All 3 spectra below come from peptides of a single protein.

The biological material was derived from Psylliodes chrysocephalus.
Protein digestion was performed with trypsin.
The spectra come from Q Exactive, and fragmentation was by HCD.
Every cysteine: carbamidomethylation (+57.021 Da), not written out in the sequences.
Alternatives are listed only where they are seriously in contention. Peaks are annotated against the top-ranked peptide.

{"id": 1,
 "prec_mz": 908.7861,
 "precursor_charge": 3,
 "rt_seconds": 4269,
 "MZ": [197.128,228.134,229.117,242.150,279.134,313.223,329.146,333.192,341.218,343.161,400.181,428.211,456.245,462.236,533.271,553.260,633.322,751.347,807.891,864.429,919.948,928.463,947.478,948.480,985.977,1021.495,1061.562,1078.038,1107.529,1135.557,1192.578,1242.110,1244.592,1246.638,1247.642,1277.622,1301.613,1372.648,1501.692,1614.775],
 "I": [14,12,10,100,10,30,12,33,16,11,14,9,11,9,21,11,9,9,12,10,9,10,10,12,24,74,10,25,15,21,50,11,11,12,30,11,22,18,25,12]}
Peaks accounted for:
| m/z | ion |
|---|---|
| 333.192 | y2 +WK |
| 462.236 | y3 +E |
| 533.271 | y4 +A |
| 1107.529 | y10 |
| 1244.592 | y11 +H |
| 1301.613 | y12 +G |
| 1372.648 | y13 +A |
| 1501.692 | y14 +E |
| 751.347 | y14²⁺ |
| 1614.775 | y15 +I |
| 807.891 | y15²⁺ |
| 864.429 | y16²⁺ +L |
| 928.463 | y17²⁺ +Q |
| 985.977 | y18²⁺ +D |
| 1021.495 | y19²⁺ +A |
| 1078.038 | y20²⁺ +I |
| 1135.557 | y21²⁺ +D |
| 1192.578 | y22²⁺ +N |
| 1242.110 | y23²⁺ +V |
| 1277.622 | y24²⁺ +A |
| 242.150 | b3 +VAA |
| 341.218 | b4 +V |
| 919.948 | y17-NH3²⁺ |
| 553.260 | b6-NH3 |
| 313.223 | a4 |
| 229.117 | int DI |
| 329.146 | int VND |
| 343.161 | int NDI |
| 400.181 | int AVND |
| 428.211 | int IADQ |
Peptide call: VAAVNDIADQLIEAGHSDSATIAEWK, 99%

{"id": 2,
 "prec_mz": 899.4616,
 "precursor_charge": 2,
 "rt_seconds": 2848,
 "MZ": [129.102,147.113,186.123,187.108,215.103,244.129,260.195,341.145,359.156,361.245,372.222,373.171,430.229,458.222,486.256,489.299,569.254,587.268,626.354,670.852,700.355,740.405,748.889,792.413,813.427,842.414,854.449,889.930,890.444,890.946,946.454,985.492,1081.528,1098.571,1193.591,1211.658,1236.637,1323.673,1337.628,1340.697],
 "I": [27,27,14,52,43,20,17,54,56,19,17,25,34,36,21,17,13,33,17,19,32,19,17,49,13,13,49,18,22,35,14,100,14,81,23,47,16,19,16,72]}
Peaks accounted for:
| m/z | ion |
|---|---|
| 147.113 | y1 +K |
| 260.195 | y2 +L |
| 361.245 | y3 +T |
| 489.299 | y4 +Q |
| 626.354 | y5 +H |
| 740.405 | y6 +N |
| 854.449 | y7 +N |
| 985.492 | y8 +M |
| 1098.571 | y9 +L |
| 1211.658 | y10 +L |
| 1340.697 | y11 +E |
| 670.852 | y11²⁺ |
| 748.889 | y13²⁺ +GV |
| 792.413 | y14²⁺ +S |
| 215.103 | b2 +DV |
| 359.156 | b4 +SG |
| 458.222 | b5 +V |
| 587.268 | b6 +E |
| 700.355 | b7 +L |
| 813.427 | b8 +L |
| 129.102 | y1-H2O |
| 1323.673 | y11-NH3 |
| 341.145 | b4-H2O |
| 569.254 | b6-H2O |
| 187.108 | a2 |
| 430.229 | a5 |
| 890.444 | precursor-H2O²⁺ |
| 890.946 | precursor-NH3²⁺ |
| 244.129 | int VSG |
| 373.171 | int SGVE |
Peptide call: DVSGVELLMNNHQTLK, 99%

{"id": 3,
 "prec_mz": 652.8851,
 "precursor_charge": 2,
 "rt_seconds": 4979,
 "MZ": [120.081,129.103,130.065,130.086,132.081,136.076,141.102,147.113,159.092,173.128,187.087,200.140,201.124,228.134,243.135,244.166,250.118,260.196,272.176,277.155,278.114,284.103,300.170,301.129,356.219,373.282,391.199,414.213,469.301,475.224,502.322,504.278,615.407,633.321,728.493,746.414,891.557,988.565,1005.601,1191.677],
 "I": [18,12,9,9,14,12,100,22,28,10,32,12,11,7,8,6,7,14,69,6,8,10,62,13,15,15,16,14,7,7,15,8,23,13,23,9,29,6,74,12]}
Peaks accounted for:
| m/z | ion |
|---|---|
| 147.113 | y1 +K |
| 260.196 | y2 +L |
| 373.282 | y3 +L |
| 502.322 | y4 +E |
| 615.407 | y5 +L |
| 728.493 | y6 +L |
| 891.557 | y7 +Y |
| 1005.601 | y8 +N |
| 1191.677 | y9 +W |
| 300.170 | b2 +LW |
| 414.213 | b3 +N |
| 129.103 | y1-H2O |
| 130.086 | y1-NH3 |
| 988.565 | y8-NH3 |
| 272.176 | a2 |
| 243.135 | int LE |
| 250.118 | int NY-CO |
| 277.155 | int YL |
| 278.114 | int NY |
| 301.129 | int WN |
| 356.219 | int LLE |
| 391.199 | int NYL |
| 469.301 | int LLEL |
| 504.278 | int NYLL |
| 136.076 | imm(Y) |
| 159.092 | imm(W) |
Peptide call: LWNYLLELLK, 99%

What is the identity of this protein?
Spectrin beta chain (PSYICH_LOCUS1264, A0A9P0CIG6).